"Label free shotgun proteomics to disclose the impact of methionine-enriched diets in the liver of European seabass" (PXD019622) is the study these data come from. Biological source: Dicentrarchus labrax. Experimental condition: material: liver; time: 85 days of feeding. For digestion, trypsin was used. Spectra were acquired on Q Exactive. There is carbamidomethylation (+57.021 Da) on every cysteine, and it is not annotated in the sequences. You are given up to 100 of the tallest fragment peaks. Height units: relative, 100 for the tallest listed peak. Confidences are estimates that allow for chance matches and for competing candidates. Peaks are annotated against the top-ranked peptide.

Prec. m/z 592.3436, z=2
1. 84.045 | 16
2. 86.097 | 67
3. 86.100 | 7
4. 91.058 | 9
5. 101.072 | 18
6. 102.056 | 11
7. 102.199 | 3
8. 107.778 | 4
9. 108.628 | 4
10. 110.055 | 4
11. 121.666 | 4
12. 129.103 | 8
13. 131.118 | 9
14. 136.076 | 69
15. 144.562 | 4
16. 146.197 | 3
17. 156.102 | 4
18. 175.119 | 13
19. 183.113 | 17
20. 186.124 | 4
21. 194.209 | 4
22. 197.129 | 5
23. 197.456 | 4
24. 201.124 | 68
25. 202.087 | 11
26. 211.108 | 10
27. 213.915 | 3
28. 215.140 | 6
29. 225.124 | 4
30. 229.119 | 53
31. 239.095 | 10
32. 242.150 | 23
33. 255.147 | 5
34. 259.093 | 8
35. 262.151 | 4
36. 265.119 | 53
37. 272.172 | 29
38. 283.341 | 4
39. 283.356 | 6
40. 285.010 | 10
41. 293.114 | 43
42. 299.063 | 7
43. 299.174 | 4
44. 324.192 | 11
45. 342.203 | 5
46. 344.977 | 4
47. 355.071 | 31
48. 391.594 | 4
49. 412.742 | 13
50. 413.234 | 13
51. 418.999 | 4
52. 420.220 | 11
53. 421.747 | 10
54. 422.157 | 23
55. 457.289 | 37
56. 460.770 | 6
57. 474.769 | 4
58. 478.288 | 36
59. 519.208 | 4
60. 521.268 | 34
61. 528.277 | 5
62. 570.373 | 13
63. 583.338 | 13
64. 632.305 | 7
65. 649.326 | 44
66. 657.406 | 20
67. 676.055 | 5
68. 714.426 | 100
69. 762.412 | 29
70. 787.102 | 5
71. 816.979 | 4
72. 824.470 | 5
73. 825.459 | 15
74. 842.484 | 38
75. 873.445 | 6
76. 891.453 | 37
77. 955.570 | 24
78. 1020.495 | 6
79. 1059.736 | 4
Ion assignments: 175.12: y1, 272.17: y2, 457.29: y4, 570.37: y5, 657.41: y6, 714.43: y7, 842.48: y8, 421.75: y8^2, 955.57: y9, 478.29: y9^2, 229.12: b2, 342.20: b3, 255.15: y2-NH3, 824.47: y8-H2O, 825.46: y8-NH3, 412.74: y8-H2O^2, 413.23: y8-NH3^2, 211.11: b2-H2O, 324.19: b3-H2O, 102.06: a1, 201.12: a2, 583.34: prec-H2O^2, 186.12: internal GK, 242.15: internal LQ, 299.17: internal LQG, 84.05: immonium E-H2O, 86.10: immonium L/I, 101.07: immonium Q
Candidates:
1. EVLQGSLGKPR	99%
Modified residues: none
Elemental formula: C51H90N16O16
Share of listed intensity explained: 53%
Backbone bonds with an ion: 8 of 10
From protein: Ribosomal protein (rpl10a, A0A8C4GSZ2)
Stretches of unproven order: E1-V2, G8-K9